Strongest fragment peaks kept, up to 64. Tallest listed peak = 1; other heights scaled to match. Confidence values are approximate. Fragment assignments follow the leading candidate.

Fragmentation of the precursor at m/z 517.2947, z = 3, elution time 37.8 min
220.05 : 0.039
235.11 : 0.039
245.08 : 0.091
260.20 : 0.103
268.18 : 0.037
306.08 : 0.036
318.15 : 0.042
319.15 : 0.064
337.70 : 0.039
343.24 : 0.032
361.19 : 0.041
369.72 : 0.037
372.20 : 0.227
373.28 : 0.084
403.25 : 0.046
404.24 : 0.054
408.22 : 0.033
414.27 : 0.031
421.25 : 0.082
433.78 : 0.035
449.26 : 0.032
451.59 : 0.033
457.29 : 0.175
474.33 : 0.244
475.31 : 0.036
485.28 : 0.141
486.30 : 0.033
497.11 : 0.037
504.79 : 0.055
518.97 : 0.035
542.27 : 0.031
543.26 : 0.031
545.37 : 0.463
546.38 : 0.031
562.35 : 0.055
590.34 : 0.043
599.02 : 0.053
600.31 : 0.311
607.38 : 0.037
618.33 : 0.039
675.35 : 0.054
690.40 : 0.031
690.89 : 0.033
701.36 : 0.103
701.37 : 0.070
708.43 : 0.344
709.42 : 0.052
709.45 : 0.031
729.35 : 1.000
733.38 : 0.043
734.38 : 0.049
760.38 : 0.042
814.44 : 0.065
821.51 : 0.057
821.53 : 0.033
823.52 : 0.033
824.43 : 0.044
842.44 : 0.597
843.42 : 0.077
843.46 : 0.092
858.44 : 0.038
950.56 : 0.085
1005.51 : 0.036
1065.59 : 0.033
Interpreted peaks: 260.20: y2 +KI | 373.28: y3 +I | 474.33: y4 +T | 545.37: y5 +A | 708.43: y6 +Y | 821.51: y7 +L | 950.56: y8 +E | 1065.59: y9 +D | 372.20: b3 +RSQ | 485.28: b4 +I | 600.31: b5 +D | 729.35: b6 +E | 842.44: b7 +L | 1005.51: b8 +Y | 824.43: b7-H2O | 701.37: b12-NH3++ | 457.29: a4 | 701.36: a6 | 814.44: a7 | 414.27: int(ATIK)
Best hit: RSQIDELYATIKI (prob. 0.99)
Chemical formula: C69H116N18O22 | Cleavages seen: 9 of 12 | Source protein: Long-chain-fatty-acid--CoA ligase 1 (Acsl1, P41216) | Position in protein: 687-699 | Protein's organism: Mus musculus | Order not fixed by the main ion series: R1-Q3, K12-I13

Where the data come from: The sample comes from Mus musculus. Recorded for this sample: material: liver; extract: endogenous peptide extract. The peptides were analyzed without enzymatic digestion. Data were collected on timsTOF HT.